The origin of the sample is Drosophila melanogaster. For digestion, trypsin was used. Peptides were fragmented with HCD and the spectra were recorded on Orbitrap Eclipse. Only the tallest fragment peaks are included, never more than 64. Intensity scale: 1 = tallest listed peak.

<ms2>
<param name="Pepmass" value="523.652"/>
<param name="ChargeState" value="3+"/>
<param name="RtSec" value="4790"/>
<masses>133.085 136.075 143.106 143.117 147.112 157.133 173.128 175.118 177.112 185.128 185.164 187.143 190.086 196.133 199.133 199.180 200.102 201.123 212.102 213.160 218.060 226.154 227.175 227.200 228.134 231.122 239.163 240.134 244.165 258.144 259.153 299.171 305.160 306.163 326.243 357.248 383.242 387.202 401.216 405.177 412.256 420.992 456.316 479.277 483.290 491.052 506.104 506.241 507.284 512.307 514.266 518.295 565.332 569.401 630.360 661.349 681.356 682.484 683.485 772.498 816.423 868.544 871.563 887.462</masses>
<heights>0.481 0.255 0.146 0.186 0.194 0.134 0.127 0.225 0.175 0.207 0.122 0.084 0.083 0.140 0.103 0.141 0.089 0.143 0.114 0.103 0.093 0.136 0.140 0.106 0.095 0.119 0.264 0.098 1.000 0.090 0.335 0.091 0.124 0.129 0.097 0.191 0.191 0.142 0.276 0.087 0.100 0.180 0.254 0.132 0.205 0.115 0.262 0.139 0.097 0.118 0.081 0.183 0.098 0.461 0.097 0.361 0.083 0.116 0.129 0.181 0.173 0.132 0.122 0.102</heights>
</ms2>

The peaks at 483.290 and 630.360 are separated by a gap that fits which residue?
The spacing of 147.070 matches phenylalanine (F), whose residue mass is 147.068.

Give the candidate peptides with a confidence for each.
LAVQAFADALLVIPK (99%)

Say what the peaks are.
147.112 = y1; 157.133 = a2; 185.128 = b2; 226.154 = y2-H2O; 244.165 = y2; 299.171 = int AVQ; 326.243 = int LLV; 357.248 = y3; 405.177 = int AFAD; 412.256 = b4; 456.316 = y4; 483.290 = b5; 569.401 = y5; 630.360 = b6; 682.484 = y6; 816.423 = b8; 868.544 = y8; 887.462 = b9

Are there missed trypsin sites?
There are none.